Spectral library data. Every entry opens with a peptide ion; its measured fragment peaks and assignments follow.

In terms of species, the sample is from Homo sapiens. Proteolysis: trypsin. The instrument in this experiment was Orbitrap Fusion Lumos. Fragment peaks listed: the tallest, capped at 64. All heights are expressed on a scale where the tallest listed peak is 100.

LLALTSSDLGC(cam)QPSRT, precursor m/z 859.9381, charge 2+
149.09 [11]
149.11 [15]
149.12 [59]
149.13 [10]
149.16 [44]
149.17 [20]
157.13 [11]
199.18 [51] <a2>
204.09 [12]
205.17 [12]
227.17 [71] <b2>
298.21 [55] <b3>
437.57 [14]
460.25 [57] <y4>
482.92 [13]
488.25 [18]
670.34 [13]
748.35 [16] <y6>
793.35 [16]
805.36 [49] <y7>
918.44 [48] <y8>
1033.46 [27] <y9>
1045.51 [15]
1120.50 [31] <y10>
1207.54 [86] <y11>
1308.58 [100] <y12>
1421.65 [25] <y13>
1492.71 [28] <y14>
1493.70 [31] <y14 isotope>
1516.75 [42]
Match confidence: 99%